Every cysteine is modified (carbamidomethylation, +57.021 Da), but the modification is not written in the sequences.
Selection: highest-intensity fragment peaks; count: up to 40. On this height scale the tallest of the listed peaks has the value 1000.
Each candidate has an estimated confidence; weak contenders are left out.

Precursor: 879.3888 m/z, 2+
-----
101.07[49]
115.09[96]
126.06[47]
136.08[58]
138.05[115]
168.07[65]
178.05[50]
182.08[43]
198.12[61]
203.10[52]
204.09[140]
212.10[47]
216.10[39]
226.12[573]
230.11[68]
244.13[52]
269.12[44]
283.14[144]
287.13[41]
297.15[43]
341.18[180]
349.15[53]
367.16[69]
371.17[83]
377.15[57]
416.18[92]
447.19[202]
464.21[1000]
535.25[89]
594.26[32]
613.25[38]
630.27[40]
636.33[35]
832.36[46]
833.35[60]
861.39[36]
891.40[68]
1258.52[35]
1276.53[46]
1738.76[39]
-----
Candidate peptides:
1. GQTQNTGYGTQSAPQGY (confidence 90%)
Molecular formula: C73H108N22O29 | Calculated monoisotopic mass: 1756.7653 Da | Backbone bonds with an ion: 5 of 16 | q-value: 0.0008 | Neutral mass: 1756.763 Da
Peak assignments:
mz,ion
182.08,y_1+
367.16,y_3+
464.21,y_4+
535.25,y_5+
287.13,b_3+
349.15,y_3-H2O+
447.19,y_4-NH3+
269.12,b_3-H2O+
613.25,b_6-NH3+
832.36,b_8-H2O+
833.35,b_8-NH3+
198.12,internal PQ-CO
212.10,internal QT-H2O
216.10,internal NT
226.12,internal PQ
230.11,internal QT
283.14,internal PQG
297.15,internal APQ
101.07,Q immonium
136.08,Y immonium

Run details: Taxon: Mus musculus. No enzymatic digestion preceded the measurement of these peptides. MS instrument: Q Exactive.